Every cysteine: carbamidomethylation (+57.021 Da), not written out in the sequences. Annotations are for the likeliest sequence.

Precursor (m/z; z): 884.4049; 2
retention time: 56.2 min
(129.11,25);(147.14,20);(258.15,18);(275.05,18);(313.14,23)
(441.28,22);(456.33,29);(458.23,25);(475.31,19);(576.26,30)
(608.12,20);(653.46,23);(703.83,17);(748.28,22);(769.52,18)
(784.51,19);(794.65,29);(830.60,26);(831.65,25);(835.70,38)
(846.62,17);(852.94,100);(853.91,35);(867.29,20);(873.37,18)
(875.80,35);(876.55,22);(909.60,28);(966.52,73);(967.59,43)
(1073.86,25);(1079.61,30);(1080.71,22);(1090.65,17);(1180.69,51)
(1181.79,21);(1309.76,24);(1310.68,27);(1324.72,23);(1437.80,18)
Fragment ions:
y1-H2O	129.11
y1	147.14
y2-H2O	258.15
b4-H2O	313.14
b6-H2O	441.28
y4-NH3	458.23
y4	475.31
y5	576.26
y7	794.65
p-H2O^2	875.80
y8	909.60
y9	966.52
y9 13C	967.59
y10	1079.61
y10 13C	1080.71
y11	1180.69
y11 13C	1181.79
y12	1309.76
y14	1437.80
Call: GGSEGAETLGDAFTQAEK (prob. 0.99)
Modifications: none; Molecular formula: C73H114N20O31; Precursor mass error: -0.4 ppm; Backbone bonds with an ion: 10 of 17; Organism: Toxoplasma gondii; Stretches of unproven order: G1-E4, G5-A6, A12-F13, Q15-E17

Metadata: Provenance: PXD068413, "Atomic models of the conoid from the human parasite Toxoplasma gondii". Source species: Toxoplasma gondii. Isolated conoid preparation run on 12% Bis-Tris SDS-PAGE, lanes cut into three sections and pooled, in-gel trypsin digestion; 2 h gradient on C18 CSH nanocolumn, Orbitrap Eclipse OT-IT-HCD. The enzyme used for digestion was trypsin. Acquisition instrument: Orbitrap Eclipse. Low-resolution MS/MS; allow 0.5 m/z on fragment masses.